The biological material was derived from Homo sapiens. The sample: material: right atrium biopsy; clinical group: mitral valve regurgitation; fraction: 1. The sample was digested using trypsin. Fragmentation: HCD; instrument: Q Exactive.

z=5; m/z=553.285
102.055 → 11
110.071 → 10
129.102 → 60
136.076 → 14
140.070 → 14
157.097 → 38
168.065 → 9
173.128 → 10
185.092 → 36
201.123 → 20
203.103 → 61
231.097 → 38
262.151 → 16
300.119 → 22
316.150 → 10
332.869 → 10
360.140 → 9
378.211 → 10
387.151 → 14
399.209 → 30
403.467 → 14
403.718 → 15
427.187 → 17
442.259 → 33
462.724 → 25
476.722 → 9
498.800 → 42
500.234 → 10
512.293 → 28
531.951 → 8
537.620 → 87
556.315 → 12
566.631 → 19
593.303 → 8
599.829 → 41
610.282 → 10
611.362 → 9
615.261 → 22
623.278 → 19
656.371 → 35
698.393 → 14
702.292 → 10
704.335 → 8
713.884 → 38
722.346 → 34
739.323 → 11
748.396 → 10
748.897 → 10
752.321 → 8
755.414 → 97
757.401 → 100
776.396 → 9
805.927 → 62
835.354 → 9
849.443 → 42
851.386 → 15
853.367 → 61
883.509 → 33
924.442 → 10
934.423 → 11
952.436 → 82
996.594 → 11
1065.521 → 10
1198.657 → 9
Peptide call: TEEIHENVISPSDLSDIKGSVLHSR (0.99)
PTMs: none | Monoisotopic mass: 2761.3883 Da | Share of listed intensity explained: 83% | Bond coverage: 21 of 24 | Protein's organism: Homo sapiens | Observed mass: 2761.389 Da
Interpreted peaks: [(102.055, "E immonium"), (110.071, "H immonium"), (157.097, "int. SP-CO"), (173.128, "int. IS-CO"), (185.092, "int. SP"), (201.123, "int. IS"), (203.103, "a2"), (231.097, "b2"), (262.151, "y2"), (300.119, "int. PSD"), (316.150, "int. SDL"), (332.869, "y9³⁺"), (360.140, "b3"), (378.211, "y7²⁺"), (387.151, "int. SPSD"), (399.209, "y3"), (427.187, "b7²⁺"), (442.259, "y8²⁺"), (476.722, "b8²⁺"), (498.800, "y9²⁺"), (500.234, "int. PSDLS"), (512.293, "y4"), (537.620, "y15³⁺"), (556.315, "y10²⁺"), (566.631, "y16³⁺"), (599.829, "y11²⁺"), (610.282, "b5"), (611.362, "y5"), (615.261, "int. PSDLSD"), (656.371, "y12²⁺"), (698.393, "y6"), (713.884, "y13²⁺"), (739.323, "b6"), (748.396, "y14-H2O²⁺"), (748.897, "y14-H2O²⁺+i"), (755.414, "y7"), (757.401, "y14²⁺"), (805.927, "y15²⁺"), (835.354, "b7-H2O"), (849.443, "y16²⁺"), (853.367, "b7"), (883.509, "y8"), (924.442, "a8"), (934.423, "b8-H2O"), (952.436, "b8"), (996.594, "y9"), (1065.521, "b9"), (1198.657, "y11")]